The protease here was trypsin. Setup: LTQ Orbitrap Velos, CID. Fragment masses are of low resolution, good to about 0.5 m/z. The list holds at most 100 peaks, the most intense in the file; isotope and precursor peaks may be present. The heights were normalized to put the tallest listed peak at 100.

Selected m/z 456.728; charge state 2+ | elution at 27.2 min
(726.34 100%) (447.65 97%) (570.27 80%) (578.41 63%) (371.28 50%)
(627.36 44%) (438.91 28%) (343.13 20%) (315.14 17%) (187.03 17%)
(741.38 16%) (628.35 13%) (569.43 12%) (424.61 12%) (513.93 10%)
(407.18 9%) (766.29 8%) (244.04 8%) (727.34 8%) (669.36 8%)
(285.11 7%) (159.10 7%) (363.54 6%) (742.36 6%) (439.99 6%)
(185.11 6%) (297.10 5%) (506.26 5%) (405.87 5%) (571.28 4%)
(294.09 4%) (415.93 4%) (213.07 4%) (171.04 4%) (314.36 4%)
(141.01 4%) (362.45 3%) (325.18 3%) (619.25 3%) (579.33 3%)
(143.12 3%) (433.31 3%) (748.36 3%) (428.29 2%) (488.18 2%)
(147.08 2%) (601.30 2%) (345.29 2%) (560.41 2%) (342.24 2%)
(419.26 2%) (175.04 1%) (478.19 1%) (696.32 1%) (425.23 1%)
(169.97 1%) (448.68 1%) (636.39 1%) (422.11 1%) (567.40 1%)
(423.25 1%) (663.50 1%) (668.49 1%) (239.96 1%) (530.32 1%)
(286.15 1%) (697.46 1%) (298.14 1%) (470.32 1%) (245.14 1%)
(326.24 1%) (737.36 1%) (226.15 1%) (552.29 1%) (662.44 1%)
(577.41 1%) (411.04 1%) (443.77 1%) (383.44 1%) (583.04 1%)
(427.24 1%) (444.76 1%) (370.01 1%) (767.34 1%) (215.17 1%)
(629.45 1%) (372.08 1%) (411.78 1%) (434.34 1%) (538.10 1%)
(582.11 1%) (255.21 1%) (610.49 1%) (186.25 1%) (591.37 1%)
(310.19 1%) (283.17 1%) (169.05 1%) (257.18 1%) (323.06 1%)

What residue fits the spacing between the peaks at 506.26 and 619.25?
The gap amounts to 112.99; the matching residue is leucine or isoleucine (L/I) at residue mass 113.08.

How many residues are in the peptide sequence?
Its length is 8 residues.

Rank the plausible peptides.
GEGVYLM[+15.9949]K (99%)

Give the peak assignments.
159.10: a2, 187.03: b2, 244.04: b3, 294.09: y2, 315.14: a4, 325.18: b4-H2O, 343.13: b4, 407.18: y3, 428.29: y7(2+), 447.65: precursor-H2O(2+), 488.18: b5-H2O, 506.26: b5, 570.27: y4, 571.28: y4 M+1, 619.25: b6, 669.36: y5, 726.34: y6, 727.34: y6 M+1, 748.36: b7-H2O, 766.29: b7, 767.34: b7 M+1